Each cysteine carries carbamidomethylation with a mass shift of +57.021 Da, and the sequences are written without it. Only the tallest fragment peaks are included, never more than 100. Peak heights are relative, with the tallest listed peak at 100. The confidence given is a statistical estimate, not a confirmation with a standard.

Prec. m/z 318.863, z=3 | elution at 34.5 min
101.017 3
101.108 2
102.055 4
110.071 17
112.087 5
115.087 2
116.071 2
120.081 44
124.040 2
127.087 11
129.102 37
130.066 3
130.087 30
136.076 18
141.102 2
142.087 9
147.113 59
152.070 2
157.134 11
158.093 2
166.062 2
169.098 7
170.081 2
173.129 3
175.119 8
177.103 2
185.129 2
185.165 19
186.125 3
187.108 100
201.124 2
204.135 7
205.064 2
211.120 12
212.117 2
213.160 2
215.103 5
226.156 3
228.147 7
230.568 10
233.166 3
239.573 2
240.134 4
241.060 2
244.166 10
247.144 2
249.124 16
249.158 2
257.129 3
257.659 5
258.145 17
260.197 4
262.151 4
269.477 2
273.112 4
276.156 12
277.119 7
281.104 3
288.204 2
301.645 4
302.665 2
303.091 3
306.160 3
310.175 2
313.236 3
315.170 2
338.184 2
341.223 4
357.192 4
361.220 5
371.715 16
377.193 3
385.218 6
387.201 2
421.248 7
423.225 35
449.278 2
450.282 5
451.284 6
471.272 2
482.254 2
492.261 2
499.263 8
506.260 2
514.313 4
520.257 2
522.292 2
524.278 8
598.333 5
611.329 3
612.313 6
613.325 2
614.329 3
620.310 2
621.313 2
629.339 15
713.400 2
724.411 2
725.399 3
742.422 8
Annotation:
  147.113 y1 +K
  244.166 y2 +P
  514.313 y4 +RN
  257.659 y4^2+
  629.339 y5 +D
  315.170 y5^2+
  742.422 y6 +L
  371.715 y6^2+
  421.248 y7^2+ +V
  213.160 b2 +LV
  129.102 y1-H2O
  130.087 y1-NH3
  226.156 y2-H2O
  611.329 y5-H2O
  612.313 y5-NH3
  724.411 y6-H2O
  725.399 y6-NH3
  185.165 a2
  385.218 int LDR
  499.263 int LDRN
  101.108 immonium K
  112.087 immonium R-NH3
Proposed peptide: LVLDRNPK (confident)
Modifications: none | Intensity explained: 33% | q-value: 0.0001 | Neutral mass: 953.567 Da | Order taken from the database: R5-N6

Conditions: Taxonomy: Bombyx mori. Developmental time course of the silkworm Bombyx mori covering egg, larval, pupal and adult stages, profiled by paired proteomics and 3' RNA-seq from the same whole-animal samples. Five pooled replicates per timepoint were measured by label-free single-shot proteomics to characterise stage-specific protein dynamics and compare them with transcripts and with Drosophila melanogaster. The digesting enzyme was trypsin. Mass spectrometer Orbitrap Exploris 480, fragmentation HCD.